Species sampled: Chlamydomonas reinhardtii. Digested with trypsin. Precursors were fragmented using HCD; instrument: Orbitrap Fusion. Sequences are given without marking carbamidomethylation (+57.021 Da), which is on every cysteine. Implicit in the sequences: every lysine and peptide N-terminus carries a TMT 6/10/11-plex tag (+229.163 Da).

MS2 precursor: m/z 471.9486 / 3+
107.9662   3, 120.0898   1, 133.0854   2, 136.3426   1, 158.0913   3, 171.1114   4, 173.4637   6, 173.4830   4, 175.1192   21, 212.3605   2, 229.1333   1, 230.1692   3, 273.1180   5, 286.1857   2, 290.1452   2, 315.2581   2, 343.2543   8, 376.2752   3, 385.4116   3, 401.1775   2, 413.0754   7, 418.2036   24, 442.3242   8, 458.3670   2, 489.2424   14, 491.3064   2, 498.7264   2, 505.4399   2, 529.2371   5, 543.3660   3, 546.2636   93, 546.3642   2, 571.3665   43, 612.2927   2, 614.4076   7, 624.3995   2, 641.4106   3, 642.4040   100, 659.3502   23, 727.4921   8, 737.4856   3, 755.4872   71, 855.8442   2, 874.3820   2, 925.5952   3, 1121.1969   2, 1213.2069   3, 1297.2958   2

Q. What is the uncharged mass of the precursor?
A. Neutral mass = 3 × (m/z − 1.00728) = 1412.824 Da.

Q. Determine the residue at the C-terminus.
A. R, that is, arginine.

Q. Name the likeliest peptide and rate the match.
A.
* LVEALLGAGADR: 99%

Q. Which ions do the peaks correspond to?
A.
- y1 +R, 175.1192
- y2 +D, 290.1452
- y4 +GA, 418.2036
- y5 +A, 489.2424
- y6 +G, 546.2636
- y7 +L, 659.3502
- b1 +L, 343.2543
- b2 +V, 442.3242
- b3 +E, 571.3665
- b4 +A, 642.4040
- b5 +L, 755.4872
- b7 +LG, 925.5952
- y1-17, 158.0913
- y2-17, 273.1180
- y4-17, 401.1775
- y6-17, 529.2371
- a1, 315.2581
- a3, 543.3660
- a4, 614.4076
- a5, 727.4921
- int LG, 171.1114
- intact tag, 230.1692

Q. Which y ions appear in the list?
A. y1, y2, y4, y5, y6 and y7.

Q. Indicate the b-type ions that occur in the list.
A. b1, b2, b3, b4, b5 and b7.

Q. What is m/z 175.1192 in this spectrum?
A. It is y1 at m/z 175.1192: the last residue (R), charge 1+.